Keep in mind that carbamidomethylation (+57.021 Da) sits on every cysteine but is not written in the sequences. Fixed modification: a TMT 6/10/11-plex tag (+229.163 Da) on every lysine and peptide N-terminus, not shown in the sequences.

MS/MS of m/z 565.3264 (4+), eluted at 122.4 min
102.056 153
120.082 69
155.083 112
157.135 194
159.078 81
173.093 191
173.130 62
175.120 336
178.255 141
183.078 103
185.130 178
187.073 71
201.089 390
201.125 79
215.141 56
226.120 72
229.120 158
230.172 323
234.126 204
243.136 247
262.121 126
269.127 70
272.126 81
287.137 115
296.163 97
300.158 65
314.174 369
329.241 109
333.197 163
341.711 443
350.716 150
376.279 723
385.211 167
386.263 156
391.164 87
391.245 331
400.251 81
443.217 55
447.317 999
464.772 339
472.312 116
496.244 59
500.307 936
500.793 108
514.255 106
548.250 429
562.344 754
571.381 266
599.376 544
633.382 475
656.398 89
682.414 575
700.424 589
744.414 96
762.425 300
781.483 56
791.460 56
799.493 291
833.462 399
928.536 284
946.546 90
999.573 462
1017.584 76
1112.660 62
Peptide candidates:
- VGNVTVEALEAIAEADAK	99%
PTMs: only the fixed ones
Monoisotopic mass: 2257.2571 Da
Backbone bonds with an ion: 17 of 17
Source protein: nitrite reductase (cytochrome; ammonia-forming) (Dhaf_4234, B8FUH1)
Species: Desulfitobacterium hafniense
Precursor neutral mass: 2257.276 Da
Interpreted peaks: 447.317 y2; 500.307 b3; 562.344 y3; 376.279 y1; 700.424 b5; 682.414 b5-H2O; 599.376 b4; 633.382 y4; 999.573 b8; 833.462 y6; 201.089 internal EA; 314.174 internal EAL; 464.772 y7-H2O^2+; 230.172 intact tag; 762.425 y5; 799.493 b6; 928.536 b7; 571.381 a4; 243.136 internal LE; 157.135 internal AL-CO; 173.093 internal EA-CO; 185.130 internal AL; 385.211 internal ALEA; 229.120 internal VE; 386.263 b2; 102.056 Imm-E; 472.312 a3; 329.241 b1; 183.078 internal EA-H2O; 296.163 internal EAL-H2O; 744.414 y5-H2O; 946.546 y7; 159.078 internal AD-CO; 272.126 internal AEA; 201.125 internal VT; 1017.584 y8; 187.073 internal AD; 300.158 internal VEA; 173.130 internal VT-CO; 1112.660 b9; 781.483 b6-H2O; 215.141 internal LE-CO; 443.217 internal EALE

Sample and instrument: Organism(s): Desulfitobacterium hafniense DCB-2. The protein sample was treated with trypsin for digestion. Acquisition: HCD on Orbitrap Fusion Lumos.